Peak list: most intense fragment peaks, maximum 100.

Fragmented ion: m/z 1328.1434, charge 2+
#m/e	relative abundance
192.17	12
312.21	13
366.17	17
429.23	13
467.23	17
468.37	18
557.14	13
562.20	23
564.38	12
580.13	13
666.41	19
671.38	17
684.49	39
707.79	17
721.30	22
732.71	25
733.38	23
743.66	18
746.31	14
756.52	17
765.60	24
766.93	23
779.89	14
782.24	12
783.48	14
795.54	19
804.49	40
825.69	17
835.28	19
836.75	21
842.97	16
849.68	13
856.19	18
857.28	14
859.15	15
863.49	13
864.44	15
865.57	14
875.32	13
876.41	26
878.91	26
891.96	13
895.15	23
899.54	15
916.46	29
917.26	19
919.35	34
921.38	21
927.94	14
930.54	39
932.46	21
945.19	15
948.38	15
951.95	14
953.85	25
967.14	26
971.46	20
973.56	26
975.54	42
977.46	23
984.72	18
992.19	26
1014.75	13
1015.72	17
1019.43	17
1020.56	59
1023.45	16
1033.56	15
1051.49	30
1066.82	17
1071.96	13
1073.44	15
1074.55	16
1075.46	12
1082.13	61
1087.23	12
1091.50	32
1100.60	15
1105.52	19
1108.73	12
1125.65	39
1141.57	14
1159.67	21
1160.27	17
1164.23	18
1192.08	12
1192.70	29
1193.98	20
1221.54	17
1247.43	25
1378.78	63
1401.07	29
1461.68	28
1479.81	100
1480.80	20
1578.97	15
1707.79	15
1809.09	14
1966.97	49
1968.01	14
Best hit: LESYPVGTTEVTWTATDANGNVTTK
How sure: very strong
PTMs: none
Formula: C115H179N29O43
Precursor error: +0.4 ppm
Intensity explained: 34%
Organism: Ruminiclostridium cellulolyticum
Observed mass: 2654.272 Da
Residues whose order the peaks leave open: L1-Y4, N19-K25
Explained peaks:
* 733.38 = y7+
* 804.49 = y8+
* 919.35 = y9+
* 1020.56 = y10+
* 1091.50 = y11+
* 1192.70 = y12+
* 1378.78 = y13+
* 1479.81 = y14+
* 1578.97 = y15+
* 1707.79 = y16+
* 1809.09 = y17+
* 1966.97 = y19+
* 1033.56 = y20++
* 1082.13 = y21++
* 746.31 = b7+
* 948.38 = b9+
* 1074.55 = y11-NH3+
* 312.21 = b3-H2O+
* 671.38 = b6-H2O+
* 930.54 = b9-H2O+
* 562.20 = y5+ or a5+
* 1075.46 = y11-NH3+ iso1
* 1480.80 = y14+ iso1
* 1968.01 = y19+ iso1

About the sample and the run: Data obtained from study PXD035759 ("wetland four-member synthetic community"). Sample details: organism: Ruminiclostridium cellulolyticum + Desulfovibrio vulgaris + Methanospirillum hungatei + Methanosaeta concilii; strain: H10 + Hildenborough + JF-1 + GP6; material: cells (quad-culture cell pellet); medium: modified VM medium with 10 g/L cellulose. Protease for the digest: trypsin. Instrument used: LTQ Orbitrap Elite. Fragmentation used: HCD. Expect fragment mass errors of up to 0.5 m/z.